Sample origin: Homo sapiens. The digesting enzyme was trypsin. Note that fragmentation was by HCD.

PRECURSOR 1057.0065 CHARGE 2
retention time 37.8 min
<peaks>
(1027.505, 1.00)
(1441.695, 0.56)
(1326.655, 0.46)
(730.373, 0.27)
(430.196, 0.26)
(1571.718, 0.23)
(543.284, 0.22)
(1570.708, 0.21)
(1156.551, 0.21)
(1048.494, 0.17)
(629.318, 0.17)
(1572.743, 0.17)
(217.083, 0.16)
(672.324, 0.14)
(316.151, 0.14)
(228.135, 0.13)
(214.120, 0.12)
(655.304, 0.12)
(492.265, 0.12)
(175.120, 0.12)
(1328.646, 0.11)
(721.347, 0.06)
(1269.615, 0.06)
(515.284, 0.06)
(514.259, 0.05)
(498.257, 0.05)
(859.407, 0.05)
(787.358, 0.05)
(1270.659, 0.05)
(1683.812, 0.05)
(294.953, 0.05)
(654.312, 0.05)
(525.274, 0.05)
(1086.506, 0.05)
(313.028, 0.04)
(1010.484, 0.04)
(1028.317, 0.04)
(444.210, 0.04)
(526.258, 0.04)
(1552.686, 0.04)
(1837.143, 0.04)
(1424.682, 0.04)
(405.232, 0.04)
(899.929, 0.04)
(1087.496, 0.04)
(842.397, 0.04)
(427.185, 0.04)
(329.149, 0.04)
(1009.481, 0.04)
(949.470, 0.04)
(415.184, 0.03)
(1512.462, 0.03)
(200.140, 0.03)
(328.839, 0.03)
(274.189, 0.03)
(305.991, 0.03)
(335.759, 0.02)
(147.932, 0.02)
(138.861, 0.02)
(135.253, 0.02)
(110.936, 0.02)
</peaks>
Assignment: TDVNLEN[+0.9840]GLEPAETHSMVR (firm, 99%)
PTMs: deamidation on N7
Calculated monoisotopic mass: 2111.9793 Da
Intensity explained: 85%
Cleavages seen: 16 of 18
From protein: Ras and Rab interactor 2 (RIN2, Q8WYP3)
Taxon: Homo sapiens
Measured neutral mass: 2111.998 Da
Assignments: 175.120 y1, 200.140 int NL-CO, 214.120 int VN, 217.083 b2, 228.135 int NL, 274.189 y2, 316.151 b3, 329.149 int DVN, 405.232 y3, 415.184 int LEN[+0.9840]G, 427.185 int EPAE, 430.196 b4, 492.265 y4, 514.259 y9²⁺, 515.284 a5, 525.274 b5-H2O, 526.258 b5-NH3, 543.284 b5, 629.318 y5, 654.312 b6-H2O, 655.304 b6-NH3, 672.324 b6, 721.347 y13²⁺, 730.373 y6, 787.358 b7, 842.397 y15²⁺, 859.407 y7, 1009.481 y9-H2O, 1010.484 y9-NH3, 1027.505 y9, 1048.494 prec-NH3²⁺, 1086.506 b10, 1156.551 y10, 1269.615 y11, 1326.655 y12, 1441.695 y13, 1570.708 y14, 1571.718 y14 M+1, 1683.812 y15